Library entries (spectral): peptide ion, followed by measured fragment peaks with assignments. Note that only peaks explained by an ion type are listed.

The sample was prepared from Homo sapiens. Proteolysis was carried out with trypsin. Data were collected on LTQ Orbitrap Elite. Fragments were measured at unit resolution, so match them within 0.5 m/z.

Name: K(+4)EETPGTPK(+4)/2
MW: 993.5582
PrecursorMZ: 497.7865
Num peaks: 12
244.1 2 b2-H2O
248.1 3 y2
374.3 2 b3-NH3
391.1 2 b3
486.3 10 y5-NH3
489.0 100 precursor-H2O++
604.3 2 y6
715.5 5 y7-H2O
733.4 5 y7
747.4 6 b7
862.5 9 y8
863.7 4 y8 13C
Posterior probability: 0.99

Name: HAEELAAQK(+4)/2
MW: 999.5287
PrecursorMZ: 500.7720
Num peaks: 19
181.0 3 a2
208.9 9 b2
262.0 2 y2-NH3
279.2 2 y2
320.1 2 b3-H2O
350.2 3 y3
491.9 100 precursor-H2O++
580.2 4 b5
651.2 8 b6
652.2 3 b6 13C
663.3 4 y6
722.3 6 b7
723.3 2 b7 13C
792.4 15 y7
793.4 5 y7 13C
850.3 5 b8
851.4 3 b8 13C
863.5 9 y8
864.6 4 y8 13C
Posterior probability: 0.99

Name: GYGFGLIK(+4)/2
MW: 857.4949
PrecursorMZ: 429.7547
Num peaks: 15
135.9 9 imm(Y)
151.0 2 y1
193.0 41 a2
221.0 20 b2
261.1 4 b3-NH3
264.2 2 y2
278.1 4 b3
401.2 7 y7++
420.7 29 precursor-H2O++
581.4 6 y5
595.3 3 b6
638.4 100 y6
639.4 3 y6 13C
690.5 2 b7-H2O
708.4 7 b7
Posterior probability: 0.99